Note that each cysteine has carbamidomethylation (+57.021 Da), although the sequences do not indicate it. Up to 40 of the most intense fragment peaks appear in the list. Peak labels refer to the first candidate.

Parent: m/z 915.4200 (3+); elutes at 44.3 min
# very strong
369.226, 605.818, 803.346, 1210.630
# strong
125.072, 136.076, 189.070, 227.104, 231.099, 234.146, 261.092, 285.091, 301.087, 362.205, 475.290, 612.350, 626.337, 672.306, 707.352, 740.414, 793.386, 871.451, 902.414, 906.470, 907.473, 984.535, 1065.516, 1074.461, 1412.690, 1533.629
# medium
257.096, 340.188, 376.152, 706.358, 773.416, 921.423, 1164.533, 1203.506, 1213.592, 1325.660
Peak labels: 605.82 (y11^2+) | 1210.63 (y11) | 362.21 (y4) | 871.45 (y8) | 612.35 (y6) | 227.10 (PE internal) | 984.54 (y9) | 475.29 (y5) | 285.09 (b2-H2O) | 740.41 (y7) | 1412.69 (y13) | 234.15 (y2) | 340.19 (PEL internal) | 1325.66 (y12) | 921.42 (y17^2+)
Top hit: (+42.01)-MEVGPTM(+15.99)VGDEQSDPELMQHLGASK
P(correct): 0.50
Close rivals: (+42.01)-M(+15.99)EVGPTMVGDEQSDPELMQHLGASK - 0.40
Protein: GTP cyclohydrolase 1 feedback regulatory protein (GCHFR, P30047)
Position in protein: 12-36

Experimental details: The origin of the sample is Homo sapiens. Enzymatic digestion was performed using trypsin. Fragmentation was carried out by HCD.